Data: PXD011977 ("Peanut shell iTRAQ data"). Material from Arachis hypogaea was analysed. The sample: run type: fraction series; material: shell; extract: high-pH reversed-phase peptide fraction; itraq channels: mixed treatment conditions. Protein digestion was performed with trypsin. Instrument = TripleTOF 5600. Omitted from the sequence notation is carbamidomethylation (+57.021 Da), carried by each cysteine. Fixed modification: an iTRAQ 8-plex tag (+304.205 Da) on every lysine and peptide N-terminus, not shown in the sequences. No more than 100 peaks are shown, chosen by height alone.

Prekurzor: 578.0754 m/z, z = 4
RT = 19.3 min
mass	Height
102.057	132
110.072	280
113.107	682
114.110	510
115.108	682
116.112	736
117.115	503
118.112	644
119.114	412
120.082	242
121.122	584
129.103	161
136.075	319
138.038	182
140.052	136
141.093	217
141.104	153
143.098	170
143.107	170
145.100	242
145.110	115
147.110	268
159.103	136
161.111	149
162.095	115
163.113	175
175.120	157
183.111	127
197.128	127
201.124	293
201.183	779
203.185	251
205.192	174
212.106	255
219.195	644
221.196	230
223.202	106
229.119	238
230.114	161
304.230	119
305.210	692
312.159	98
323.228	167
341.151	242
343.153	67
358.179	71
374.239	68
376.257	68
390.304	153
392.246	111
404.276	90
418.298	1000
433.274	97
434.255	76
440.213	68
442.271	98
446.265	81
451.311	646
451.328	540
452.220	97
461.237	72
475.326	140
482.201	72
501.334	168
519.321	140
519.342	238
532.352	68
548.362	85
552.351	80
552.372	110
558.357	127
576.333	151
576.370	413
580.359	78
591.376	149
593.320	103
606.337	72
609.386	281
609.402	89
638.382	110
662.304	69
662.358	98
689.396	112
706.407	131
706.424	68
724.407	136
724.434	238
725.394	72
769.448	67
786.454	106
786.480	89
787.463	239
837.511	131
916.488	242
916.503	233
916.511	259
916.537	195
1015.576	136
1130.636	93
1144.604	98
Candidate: ITGPNEVEVTQIDGTK
Certainty: 0.99
Precursor error: -0.5 ppm
Observed mass: 2308.272 Da
Order taken from the database: P4-N5, V9-Q11
Peak identities: 418.298 -> b1, 116.112 -> reporter, 305.210 -> cleaved tag, 113.107 -> reporter, 115.108 -> reporter, 451.311 -> y1, 118.112 -> reporter, 121.122 -> reporter, 114.110 -> reporter, 117.115 -> reporter, 576.370 -> b3, 119.114 -> reporter, 609.386 -> y3, 787.463 -> b5, 519.342 -> b2, 916.503 -> b6, 501.334 -> b2-H2O, 390.304 -> a1, 591.376 -> y3-H2O, 724.407 -> y4, 1015.576 -> b7, 706.407 -> y4-H2O, 837.511 -> y5, 558.357 -> b3-H2O, 552.372 -> y2, 1144.604 -> b8, 548.362 -> a3, 440.213 -> internal PNEV, 769.448 -> b5-H2O